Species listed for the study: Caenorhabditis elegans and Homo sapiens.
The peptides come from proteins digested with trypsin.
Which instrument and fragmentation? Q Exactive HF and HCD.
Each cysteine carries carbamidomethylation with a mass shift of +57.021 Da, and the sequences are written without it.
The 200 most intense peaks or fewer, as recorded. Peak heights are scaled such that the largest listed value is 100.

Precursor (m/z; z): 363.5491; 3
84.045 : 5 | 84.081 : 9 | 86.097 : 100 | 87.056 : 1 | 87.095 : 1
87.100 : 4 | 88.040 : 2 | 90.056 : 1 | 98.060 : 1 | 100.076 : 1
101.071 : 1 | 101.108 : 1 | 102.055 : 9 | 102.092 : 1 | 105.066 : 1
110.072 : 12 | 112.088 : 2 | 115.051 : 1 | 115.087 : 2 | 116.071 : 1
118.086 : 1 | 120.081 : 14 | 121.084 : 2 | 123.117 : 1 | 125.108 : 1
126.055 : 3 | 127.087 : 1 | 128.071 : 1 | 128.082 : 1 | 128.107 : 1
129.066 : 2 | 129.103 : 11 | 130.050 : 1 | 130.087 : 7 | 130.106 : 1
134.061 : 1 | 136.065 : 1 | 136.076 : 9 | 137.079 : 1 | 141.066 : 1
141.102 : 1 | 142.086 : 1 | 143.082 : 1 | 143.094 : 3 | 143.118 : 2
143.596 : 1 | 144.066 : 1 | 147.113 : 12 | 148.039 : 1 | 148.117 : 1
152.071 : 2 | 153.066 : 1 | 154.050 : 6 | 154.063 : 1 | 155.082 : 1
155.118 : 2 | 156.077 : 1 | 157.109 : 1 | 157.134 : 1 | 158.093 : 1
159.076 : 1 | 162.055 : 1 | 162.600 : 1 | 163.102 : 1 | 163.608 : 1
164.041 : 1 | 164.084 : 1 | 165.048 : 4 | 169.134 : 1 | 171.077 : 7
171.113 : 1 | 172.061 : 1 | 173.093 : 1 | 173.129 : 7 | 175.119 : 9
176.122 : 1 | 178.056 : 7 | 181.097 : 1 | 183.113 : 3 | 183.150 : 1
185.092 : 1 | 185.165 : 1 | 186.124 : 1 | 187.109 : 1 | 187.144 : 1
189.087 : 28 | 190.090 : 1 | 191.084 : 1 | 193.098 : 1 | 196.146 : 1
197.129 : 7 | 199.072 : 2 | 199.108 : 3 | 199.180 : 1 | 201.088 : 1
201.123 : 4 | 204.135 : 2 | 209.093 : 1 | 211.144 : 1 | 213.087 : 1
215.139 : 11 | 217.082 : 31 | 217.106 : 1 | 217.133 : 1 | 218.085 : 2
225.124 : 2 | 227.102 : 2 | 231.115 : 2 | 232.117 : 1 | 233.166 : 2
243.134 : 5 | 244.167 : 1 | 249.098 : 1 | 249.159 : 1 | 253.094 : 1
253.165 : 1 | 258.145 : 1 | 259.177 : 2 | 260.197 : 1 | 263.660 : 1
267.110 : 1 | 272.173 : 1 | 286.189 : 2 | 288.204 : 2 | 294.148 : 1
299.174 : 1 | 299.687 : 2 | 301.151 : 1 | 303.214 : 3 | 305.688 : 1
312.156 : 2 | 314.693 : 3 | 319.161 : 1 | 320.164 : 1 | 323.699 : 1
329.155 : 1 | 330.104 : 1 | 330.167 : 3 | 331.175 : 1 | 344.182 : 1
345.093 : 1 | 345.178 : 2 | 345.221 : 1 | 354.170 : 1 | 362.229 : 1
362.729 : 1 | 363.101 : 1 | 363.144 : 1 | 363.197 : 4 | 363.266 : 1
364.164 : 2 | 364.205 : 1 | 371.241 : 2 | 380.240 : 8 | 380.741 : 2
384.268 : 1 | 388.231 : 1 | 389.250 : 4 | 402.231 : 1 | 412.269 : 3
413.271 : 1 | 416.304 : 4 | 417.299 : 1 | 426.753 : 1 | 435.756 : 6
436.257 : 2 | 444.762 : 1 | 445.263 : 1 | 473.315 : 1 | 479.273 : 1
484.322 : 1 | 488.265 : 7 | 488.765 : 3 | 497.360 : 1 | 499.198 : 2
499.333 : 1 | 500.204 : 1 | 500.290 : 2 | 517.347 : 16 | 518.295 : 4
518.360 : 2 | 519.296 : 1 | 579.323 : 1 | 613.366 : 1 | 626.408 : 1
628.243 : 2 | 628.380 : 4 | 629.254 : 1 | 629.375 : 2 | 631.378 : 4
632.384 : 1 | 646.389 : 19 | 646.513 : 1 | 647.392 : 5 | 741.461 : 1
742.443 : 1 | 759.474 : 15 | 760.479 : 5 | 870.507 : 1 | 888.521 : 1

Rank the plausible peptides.
LSELETLRK
Certainty: 0.99
Other contenders: -

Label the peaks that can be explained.
84.045,immonium E-18
84.081,immonium K-17
86.097,immonium L/I
87.100,immonium L/I 13C
101.108,immonium K
102.055,immonium E
112.088,immonium R-17
129.103,y(1)-18
130.087,y(1)-17
130.106,y(1)-18 13C
147.113,y(1)
148.117,y(1) 13C
173.129,a(2)
183.113,b(2)-18
187.144,internal TL-28
189.087,internal SE-28
190.090,internal SE-28 13C
197.129,internal TL-18
199.072,internal SE-18
201.123,b(2)
215.139,internal TL
217.082,internal SE
218.085,internal SE 13C
225.124,internal EL-18
243.134,internal EL
259.177,y(4)^2
286.189,y(2)-17
303.214,y(2)
312.156,b(3)-18
314.693,y(5)-18^2
323.699,y(5)^2
330.167,b(3)
344.182,internal LET
371.241,internal TLR
380.240,y(6)^2
380.741,y(6)^2 13C
435.756,y(7)-18^2
436.257,y(7)-18^2 13C
444.762,y(7)^2
445.263,y(7)^2 13C
479.273,y(8)-18^2
499.333,y(4)-18
517.347,y(4)
628.380,y(5)-18
646.389,y(5)
647.392,y(5) 13C
741.461,y(6)-18
742.443,y(6)-17
759.474,y(6)
760.479,y(6) 13C
870.507,y(7)-18
888.521,y(7)

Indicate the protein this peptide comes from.
E3 ubiquitin-protein ligase bre-1 (rfp-1, P34537, Caenorhabditis elegans), residues 569 to 577.

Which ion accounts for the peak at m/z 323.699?
That peak, m/z 323.699, is y(5)^2: the last 5 residues (ETLRK), charge 2+.